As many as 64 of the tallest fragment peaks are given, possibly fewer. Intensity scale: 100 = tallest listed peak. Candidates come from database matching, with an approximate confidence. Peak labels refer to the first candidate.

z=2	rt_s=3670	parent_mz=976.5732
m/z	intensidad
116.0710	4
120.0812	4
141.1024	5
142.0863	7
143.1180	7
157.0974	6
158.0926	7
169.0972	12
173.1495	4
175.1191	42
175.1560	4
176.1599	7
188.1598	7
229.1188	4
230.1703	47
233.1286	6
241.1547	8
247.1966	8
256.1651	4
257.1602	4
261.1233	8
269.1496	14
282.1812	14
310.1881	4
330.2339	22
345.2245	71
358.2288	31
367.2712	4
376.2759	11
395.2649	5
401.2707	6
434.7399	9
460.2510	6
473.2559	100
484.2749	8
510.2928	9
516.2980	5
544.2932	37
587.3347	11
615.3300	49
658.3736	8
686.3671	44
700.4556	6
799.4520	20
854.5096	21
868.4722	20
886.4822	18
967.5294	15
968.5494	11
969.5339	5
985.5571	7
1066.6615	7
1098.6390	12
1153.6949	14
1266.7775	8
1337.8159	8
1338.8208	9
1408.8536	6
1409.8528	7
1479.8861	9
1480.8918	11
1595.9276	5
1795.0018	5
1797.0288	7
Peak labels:
175.1191 → y1
345.2245 → y3
460.2510 → y4
854.5096 → y8
1066.6615 → y10
1153.6949 → y11
1266.7775 → y12
1337.8159 → y13
1408.8536 → y14
1479.8861 → y15
358.2288 → b1
473.2559 → b2
544.2932 → b3
615.3300 → b4
686.3671 → b5
799.4520 → b6
886.4822 → b7
985.5571 → b8
1098.6390 → b9
158.0926 → y1-NH3
257.1602 → y2-NH3
868.4722 → b7-H2O
330.2339 → a1
516.2980 → a3
587.3347 → a4
658.3736 → a5
141.1024 → PA-CO internal
169.0972 → PA internal
229.1188 → LD internal
256.1651 → AAL internal
282.1812 → LPA internal
395.2649 → LPAL internal
510.2928 → PALLD internal
230.1703 → tag ion
1338.8208 → y13 isotope
1409.8528 → y14 isotope
1480.8918 → y15 isotope
Putative peptide: (tmt)-QDAAALSVLPALLDAVR
Conf.: almost certain
Alternative assignments: none
Precursor error: +0.7 ppm
Bond coverage: 12 of 16
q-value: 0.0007
Source protein: Cardiotrophin-1 (Ctf1, Q60753)
Location: 89-105

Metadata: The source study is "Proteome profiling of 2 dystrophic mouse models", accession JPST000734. The sample was sourced from Mus musculus. The sample: strain: C57BL/6 background; material: tibialis anterior muscle; health: mixed: healthy and Duchenne muscular dystrophy models; time: 16 weeks of age; multiplexed genotypes: wild type, mdx, mdx52 (3 mice each); fraction: IEF fraction 20. Protein digestion was performed with trypsin. The instrument in this experiment was Q Exactive; ions were fragmented by HCD.